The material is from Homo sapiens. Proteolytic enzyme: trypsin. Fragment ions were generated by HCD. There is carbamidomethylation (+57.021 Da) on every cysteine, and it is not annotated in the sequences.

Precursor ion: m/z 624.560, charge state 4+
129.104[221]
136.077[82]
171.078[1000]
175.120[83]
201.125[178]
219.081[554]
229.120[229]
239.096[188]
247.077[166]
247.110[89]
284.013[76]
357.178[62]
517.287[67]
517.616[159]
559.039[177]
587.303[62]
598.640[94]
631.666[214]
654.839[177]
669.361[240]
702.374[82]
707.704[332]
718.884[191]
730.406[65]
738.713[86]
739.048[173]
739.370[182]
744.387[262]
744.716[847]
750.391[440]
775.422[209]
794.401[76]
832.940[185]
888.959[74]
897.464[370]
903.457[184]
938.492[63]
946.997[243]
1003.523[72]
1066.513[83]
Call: N(deam)MQDLVEDLKNKYEDEINKR (0.95)
Mods: deamidation on N1 | Elemental formula: C105H171N29O39S | Matched intensity: 52% | Measured neutral mass: 2494.211 Da | Order not fixed by the main ion series: N1-M2, N11-Y13, E14-K19
Annotation: imm Y 136.077, y1 175.120, int DL-28 201.125, a2 219.081, int DL 229.120, b2 247.077, int QDL 357.178, y12^3 517.287, y14^3 598.640, y15^3 631.666, y10^2 654.839, y16^3 669.361, y17^3 707.704, y11^2 718.884, y18^3 750.391, y12^2 775.422, y13^2 832.940, y14^2 897.464, y7 903.457, y15-17^2 938.492, y15^2 946.997